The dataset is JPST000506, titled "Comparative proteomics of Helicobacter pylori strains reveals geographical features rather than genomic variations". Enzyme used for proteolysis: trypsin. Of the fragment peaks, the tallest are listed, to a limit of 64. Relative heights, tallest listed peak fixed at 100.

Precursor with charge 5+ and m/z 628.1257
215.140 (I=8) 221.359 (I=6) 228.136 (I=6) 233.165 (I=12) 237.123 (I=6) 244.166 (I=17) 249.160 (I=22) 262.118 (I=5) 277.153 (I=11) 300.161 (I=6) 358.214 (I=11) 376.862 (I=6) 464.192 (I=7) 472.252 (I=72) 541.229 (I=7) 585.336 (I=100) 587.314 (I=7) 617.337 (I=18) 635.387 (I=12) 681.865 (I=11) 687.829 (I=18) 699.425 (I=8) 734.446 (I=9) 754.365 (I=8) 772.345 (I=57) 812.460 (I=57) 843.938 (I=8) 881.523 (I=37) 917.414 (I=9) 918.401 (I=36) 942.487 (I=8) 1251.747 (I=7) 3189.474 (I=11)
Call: MKEDLKPM(+15.99)AWGAISSLEGASHFVIYLAR
Conf.: 25%
Other contenders: M(+15.99)KEDLKPMAWGAISSLEGASHFVIYLAR (confidence 15%); M(+15.99)KEDLKPMAWGALSSLEGASHFVIYLAR (confidence 15%)
Precursor neutral mass: 3135.592 Da
What each peak is under the best match:
* 617.337 = y11^2
* 635.387 = y5
* 681.865 = y12^2
* 687.829 = b12^2
* 734.446 = y6
* 881.523 = y7